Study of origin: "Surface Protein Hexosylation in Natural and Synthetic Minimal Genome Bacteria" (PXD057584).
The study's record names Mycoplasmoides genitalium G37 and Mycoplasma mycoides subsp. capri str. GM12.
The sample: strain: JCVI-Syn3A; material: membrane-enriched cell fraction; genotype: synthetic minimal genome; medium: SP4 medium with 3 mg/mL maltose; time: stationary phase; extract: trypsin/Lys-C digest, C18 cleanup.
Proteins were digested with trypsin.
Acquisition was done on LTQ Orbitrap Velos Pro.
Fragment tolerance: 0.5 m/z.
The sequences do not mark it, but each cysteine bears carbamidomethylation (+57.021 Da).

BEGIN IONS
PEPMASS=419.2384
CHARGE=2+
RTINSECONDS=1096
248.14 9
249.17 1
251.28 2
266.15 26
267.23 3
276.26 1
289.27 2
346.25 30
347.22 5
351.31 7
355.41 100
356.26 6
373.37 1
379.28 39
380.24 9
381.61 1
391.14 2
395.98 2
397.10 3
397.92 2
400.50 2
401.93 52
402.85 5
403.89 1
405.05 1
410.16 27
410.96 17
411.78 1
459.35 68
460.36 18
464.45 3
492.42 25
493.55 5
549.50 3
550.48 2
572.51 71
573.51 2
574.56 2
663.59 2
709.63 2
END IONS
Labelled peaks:
- 355.41: y6(2+)
- 572.51: y5
- 459.35: y4
- 379.28: b4
- 346.25: y3
- 410.16: parent-H2O(2+)
- 266.15: b3
- 492.42: b5
- 460.36: y4+i
- 248.14: b3-H2O
- 380.24: b4+i
- 351.31: a4
- 493.55: b5+i
- 549.50: b6
- 464.45: a5
- 663.59: b7
- 709.63: y6
- 289.27: y2
- 573.51: y5+i
Best candidate: GAHIIGNR [secure, 99%]
Modified residues: none
Monoisotopic mass: 836.4617 Da
Share of listed intensity explained: 80%
Bonds covered: 6 of 7
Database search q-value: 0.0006
Precursor neutral mass: 836.462 Da
Termini: one end was not made by the enzyme